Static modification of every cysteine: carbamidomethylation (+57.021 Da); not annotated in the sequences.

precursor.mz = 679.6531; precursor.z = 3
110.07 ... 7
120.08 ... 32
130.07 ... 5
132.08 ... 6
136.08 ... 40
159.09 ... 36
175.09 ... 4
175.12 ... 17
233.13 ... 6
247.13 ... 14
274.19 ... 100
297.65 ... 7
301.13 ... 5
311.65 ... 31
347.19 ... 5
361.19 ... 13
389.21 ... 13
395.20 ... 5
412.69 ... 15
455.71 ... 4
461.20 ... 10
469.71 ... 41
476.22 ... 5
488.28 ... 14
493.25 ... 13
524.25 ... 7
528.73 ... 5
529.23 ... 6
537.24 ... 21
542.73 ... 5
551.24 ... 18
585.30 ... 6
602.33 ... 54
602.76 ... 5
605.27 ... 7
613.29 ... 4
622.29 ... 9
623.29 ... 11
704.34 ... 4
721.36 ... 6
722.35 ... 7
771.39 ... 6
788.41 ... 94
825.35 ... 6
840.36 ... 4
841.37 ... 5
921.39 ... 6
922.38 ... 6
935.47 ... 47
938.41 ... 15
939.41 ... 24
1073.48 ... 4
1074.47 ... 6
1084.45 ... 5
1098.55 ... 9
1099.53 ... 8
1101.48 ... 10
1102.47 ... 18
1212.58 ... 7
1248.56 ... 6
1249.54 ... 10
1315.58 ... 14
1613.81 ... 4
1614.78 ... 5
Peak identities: 175.12 is y1, 274.19 is y2, 389.21 is y3, 488.28 is y4, 602.33 is y5, 788.41 is y6, 935.47 is y7, 1098.55 is y8, 1212.58 is y9, 825.35 is b7, 939.41 is b8, 1102.47 is b9, 1249.54 is b10, 585.30 is y5-NH3, 771.39 is y6-NH3, 921.39 is b8-H2O, 922.38 is b8-NH3, 461.20 is b8-H2O++, 1084.45 is b9-H2O, 542.73 is b9-H2O++, 1074.47 is a9, 301.13 is int WN, 110.07 is immonium H, 120.08 is immonium F, 136.08 is immonium Y, 159.09 is immonium W
Interpretation: [+42.0106]-VTGHEVCNYFWNVDVR (90%)
Elemental formula: C91H129N25O27S; Monoisotopic mass: 2035.9210 Da; Error: +8.1 ppm; Precursor neutral mass: 2035.937 Da

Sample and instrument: The material is from Homo sapiens. Fragmentation used: HCD.